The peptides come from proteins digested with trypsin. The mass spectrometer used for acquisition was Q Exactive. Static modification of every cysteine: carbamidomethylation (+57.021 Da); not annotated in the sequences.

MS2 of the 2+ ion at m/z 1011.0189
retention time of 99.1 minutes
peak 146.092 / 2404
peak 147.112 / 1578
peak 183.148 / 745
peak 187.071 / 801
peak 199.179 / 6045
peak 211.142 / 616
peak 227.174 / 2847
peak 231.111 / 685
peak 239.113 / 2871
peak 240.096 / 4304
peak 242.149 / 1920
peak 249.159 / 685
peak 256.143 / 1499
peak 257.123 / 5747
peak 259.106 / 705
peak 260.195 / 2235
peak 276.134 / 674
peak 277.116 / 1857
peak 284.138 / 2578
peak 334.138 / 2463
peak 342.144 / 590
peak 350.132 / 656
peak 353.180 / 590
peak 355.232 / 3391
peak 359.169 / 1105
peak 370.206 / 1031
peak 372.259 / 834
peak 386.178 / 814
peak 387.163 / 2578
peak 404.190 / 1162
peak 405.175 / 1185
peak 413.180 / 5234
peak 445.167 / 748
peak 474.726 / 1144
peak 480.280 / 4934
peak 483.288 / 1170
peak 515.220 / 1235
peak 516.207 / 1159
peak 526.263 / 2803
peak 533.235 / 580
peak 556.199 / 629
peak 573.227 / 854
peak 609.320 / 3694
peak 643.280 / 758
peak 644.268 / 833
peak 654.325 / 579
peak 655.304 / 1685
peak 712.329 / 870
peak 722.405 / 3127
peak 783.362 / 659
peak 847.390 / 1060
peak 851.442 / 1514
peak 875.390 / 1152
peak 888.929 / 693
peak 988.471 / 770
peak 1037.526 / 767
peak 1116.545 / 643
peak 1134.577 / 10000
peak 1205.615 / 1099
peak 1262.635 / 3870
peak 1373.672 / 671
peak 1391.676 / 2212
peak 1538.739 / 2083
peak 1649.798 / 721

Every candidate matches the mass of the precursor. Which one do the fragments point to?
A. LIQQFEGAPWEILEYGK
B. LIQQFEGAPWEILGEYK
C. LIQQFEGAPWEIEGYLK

Candidate C: LIQQFEGAPWEIEGYLK.

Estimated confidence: almost certain, 99%
Assigned peaks: {"147.112": "y1", "187.071": "int(EG)", "199.179": "a2", "227.174": "b2", "242.149": "int(IQ)", "256.143": "int(PW-CO)", "257.123": "int(QQ)", "259.106": "int(FE-H2O)", "260.195": "y2", "276.134": "int(QF)", "277.116": "int(FE)", "284.138": "int(PW)", "334.138": "int(FEG)", "350.132": "int(EGY)", "355.232": "b3", "370.206": "int(IQQ)", "387.163": "int(QFE-H2O)", "404.190": "int(QQF)", "405.175": "int(QFE)", "413.180": "int(PWE)", "480.280": "y4", "483.288": "b4", "526.263": "int(PWEI)", "533.235": "int(QQFE)", "609.320": "y5", "655.304": "int(PWEIE)", "712.329": "int(PWEIEG)", "722.405": "y6", "851.442": "y7", "888.929": "y15-H2O^2+", "1037.526": "y8", "1134.577": "y9", "1205.615": "y10", "1262.635": "y11", "1373.672": "y12-H2O", "1391.676": "y12", "1538.739": "y13"}